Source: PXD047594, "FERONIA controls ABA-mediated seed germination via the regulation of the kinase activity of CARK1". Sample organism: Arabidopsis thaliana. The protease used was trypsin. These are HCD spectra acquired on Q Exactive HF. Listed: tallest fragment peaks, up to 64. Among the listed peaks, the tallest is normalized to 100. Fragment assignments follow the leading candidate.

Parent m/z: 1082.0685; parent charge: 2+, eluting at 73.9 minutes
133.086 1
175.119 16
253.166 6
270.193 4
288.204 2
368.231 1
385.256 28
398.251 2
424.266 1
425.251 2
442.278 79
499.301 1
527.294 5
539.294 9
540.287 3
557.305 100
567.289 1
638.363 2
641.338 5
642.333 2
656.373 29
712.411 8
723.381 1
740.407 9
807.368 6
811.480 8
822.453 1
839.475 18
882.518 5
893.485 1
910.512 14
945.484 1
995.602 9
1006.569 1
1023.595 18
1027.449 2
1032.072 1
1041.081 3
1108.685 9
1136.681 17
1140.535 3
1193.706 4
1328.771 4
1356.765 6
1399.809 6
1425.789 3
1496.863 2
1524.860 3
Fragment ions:
175.119,y1 +R
288.204,y2 +L
385.256,y3 +P
442.278,y4 +G
557.305,y5 +D
656.373,y6 +V
807.368,y7 +C(triox)
1027.449,y9 +GY
1140.535,y10 +L
270.193,b2 +LR
398.251,b3 +Q
527.294,b4 +E
641.338,b5 +N
740.407,b6 +V
839.475,b7 +V
910.512,b8 +A
1023.595,b9 +L
1136.681,b10 +L
1193.706,b11 +G
1356.765,b12 +Y
368.231,y3-17
424.266,y4-18
425.251,y4-17
539.294,y5-18
638.363,y6-18
253.166,b2-17
723.381,b6-17
822.453,b7-17
893.485,b8-17
1006.569,b9-17
499.301,a4
712.411,a6
811.480,a7
882.518,a8
995.602,a9
1108.685,a10
1328.771,a12
Top candidate: LRQENVVALLGYC(triox)VDGPLR
Confidence: probable, 90%
Error: +3.3 ppm